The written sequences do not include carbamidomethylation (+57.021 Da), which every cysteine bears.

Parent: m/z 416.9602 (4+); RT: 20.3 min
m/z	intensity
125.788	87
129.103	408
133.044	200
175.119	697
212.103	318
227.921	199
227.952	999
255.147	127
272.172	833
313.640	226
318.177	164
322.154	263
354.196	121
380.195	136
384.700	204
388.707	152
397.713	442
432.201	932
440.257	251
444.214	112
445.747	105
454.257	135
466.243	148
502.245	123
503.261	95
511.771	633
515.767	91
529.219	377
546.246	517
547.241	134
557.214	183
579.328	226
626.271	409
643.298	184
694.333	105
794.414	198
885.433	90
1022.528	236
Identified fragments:
133.044,immonium C(cam)
175.119,y1+
212.103,internal PN
255.147,y2-NH3+
272.172,y2+
313.640,y5-NH3++
322.154,y5++
354.196,b6++
380.195,internal EHL
388.707,b7-H2O++
397.713,b7++
432.201,y3+
445.747,b8-NH3++
454.257,b8++
466.243,b4+
503.261,b9-NH3++
511.771,b9++
529.219,y4-NH3+
546.246,y4+
579.328,b5+
626.271,y5-NH3+
643.298,y5+
794.414,b7+
1022.528,b9+
Top hit: AKEHLQSLDPNCPR
P(correct): 98%
Molecular formula: C69H113N23O23S | Theoretical neutral mass: 1663.8100 Da | Precursor error: +1.0 ppm | Cleavages seen: 10 of 13 | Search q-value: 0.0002 | Precursor neutral mass: 1663.812 Da

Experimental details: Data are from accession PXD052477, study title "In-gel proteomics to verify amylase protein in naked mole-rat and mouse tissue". The study covers Mus musculus and Heterocephalus glaber. Conditions of this sample: extract: in-gel tryptic digest. Digest: trypsin. Run on Orbitrap Exploris 480, fragmented with HCD.